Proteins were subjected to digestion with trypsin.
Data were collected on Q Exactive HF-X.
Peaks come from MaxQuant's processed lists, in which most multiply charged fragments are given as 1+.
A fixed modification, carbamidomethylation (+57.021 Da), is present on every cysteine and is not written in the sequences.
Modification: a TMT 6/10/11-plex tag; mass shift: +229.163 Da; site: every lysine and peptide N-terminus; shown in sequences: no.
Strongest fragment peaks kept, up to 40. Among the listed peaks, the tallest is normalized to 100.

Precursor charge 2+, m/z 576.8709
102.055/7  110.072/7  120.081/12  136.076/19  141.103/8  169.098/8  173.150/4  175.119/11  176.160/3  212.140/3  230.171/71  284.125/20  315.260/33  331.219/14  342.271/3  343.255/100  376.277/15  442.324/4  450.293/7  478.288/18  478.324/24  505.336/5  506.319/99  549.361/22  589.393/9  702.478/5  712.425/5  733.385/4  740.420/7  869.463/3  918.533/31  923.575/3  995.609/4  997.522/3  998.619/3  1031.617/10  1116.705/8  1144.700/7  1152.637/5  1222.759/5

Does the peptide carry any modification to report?
No modifications to list.

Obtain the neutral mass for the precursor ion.
1151.727 Da, found by subtracting 1.00728 from the m/z and multiplying the difference by 2.

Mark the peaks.
- 175.119: y1
- 343.255: b1
- 442.324: b2
- 589.393: b3
- 702.478: b4
- 315.260: a1
- 120.081: imm(F)
- 136.076: imm(Y)
- 230.171: whole tag

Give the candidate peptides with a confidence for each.
LVFIIYR, 90%

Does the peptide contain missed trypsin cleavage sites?
Zero missed sites.

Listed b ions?
b1, b2, b3 and b4.